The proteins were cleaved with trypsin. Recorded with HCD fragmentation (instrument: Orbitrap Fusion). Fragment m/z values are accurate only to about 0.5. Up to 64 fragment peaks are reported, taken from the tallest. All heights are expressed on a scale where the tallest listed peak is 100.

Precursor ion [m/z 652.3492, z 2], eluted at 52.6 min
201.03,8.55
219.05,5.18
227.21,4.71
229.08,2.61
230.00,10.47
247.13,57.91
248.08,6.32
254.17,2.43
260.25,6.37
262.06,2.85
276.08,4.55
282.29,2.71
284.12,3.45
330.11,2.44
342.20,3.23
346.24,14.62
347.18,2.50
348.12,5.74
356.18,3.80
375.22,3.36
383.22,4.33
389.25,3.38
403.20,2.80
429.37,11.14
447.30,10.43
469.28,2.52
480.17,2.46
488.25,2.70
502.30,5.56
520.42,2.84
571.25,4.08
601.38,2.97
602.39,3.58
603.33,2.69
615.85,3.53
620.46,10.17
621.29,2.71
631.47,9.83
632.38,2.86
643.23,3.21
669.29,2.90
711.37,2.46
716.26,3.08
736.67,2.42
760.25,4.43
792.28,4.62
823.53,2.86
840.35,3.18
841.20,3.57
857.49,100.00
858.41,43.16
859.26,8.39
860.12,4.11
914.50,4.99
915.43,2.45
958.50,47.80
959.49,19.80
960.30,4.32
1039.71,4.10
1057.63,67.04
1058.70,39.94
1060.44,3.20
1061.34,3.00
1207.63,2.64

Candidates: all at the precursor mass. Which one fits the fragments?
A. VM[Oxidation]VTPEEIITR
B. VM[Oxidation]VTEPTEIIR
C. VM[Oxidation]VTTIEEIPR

Option: A; peptide: VM[Oxidation]VTPEEIITR. Matched ions (b and y): 15 for A, 10 for B and 10 for C.

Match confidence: confident
Interpreted peaks: 219.05 is a2, 229.08 is b2-H2O, 230.00 is b2-NH3, 247.13 is b2, 276.08 is y2, 346.24 is b3, 389.25 is y3, 429.37 is y7²⁺ or b4-H2O, 447.30 is b4, 502.30 is y4, 631.47 is y5, 632.38 is y5 M+1, 857.49 is y7, 858.41 is y7 M+1, 915.43 is b8, 958.50 is y8, 959.49 is y8 M+1, 1057.63 is y9, 1058.70 is y9 M+1